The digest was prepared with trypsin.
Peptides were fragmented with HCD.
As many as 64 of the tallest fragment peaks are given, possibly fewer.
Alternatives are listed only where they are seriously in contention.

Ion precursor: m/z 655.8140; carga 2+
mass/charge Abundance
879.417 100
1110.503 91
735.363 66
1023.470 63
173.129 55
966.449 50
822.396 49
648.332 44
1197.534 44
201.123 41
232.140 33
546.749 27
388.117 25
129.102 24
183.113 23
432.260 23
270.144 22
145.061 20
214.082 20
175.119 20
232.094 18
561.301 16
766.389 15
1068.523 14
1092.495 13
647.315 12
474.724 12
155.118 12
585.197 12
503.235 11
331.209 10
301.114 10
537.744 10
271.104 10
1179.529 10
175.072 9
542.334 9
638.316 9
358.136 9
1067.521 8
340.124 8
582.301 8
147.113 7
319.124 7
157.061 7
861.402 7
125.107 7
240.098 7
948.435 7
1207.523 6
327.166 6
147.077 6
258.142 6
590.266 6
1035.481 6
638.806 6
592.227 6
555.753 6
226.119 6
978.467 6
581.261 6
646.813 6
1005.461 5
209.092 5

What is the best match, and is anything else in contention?
* LSSGSGSSSETVGR (prob. 0.99)

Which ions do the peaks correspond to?
internal SG 145.061, internal SS-CO 147.077, internal SS-H2O 157.061, a2 173.129, internal SS 175.072, y1 175.119, b2-H2O 183.113, b2 201.123, internal SSG-H2O 214.082, internal SSG 232.094, y2 232.140, b3-H2O 270.144, internal SSGS 319.124, b4-H2O 327.166, y3 331.209, y4 432.260, y10-H2O^2 474.724, y11-H2O^2 503.235, y12-H2O^2 546.749, y12^2 555.753, y5 561.301, y13-H2O^2 590.266, p-H2O^2 646.813, y6 648.332, y7 735.363, y8 822.396, y9-H2O 861.402, y9 879.417, y10-H2O 948.435, y10 966.449, y11-H2O 1005.461, y11 1023.470, y12-H2O 1092.495, y12 1110.503, y13-H2O 1179.529, y13 1197.534

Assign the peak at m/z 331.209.
m/z 331.209 = y3; the last 3 residues (VGR), charge 1+.

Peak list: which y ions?
y1, y2, y3, y4, y5, y6, y7, y8, y9, y10, y11, y12 and y13.

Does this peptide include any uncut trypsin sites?
Missed sites: 0.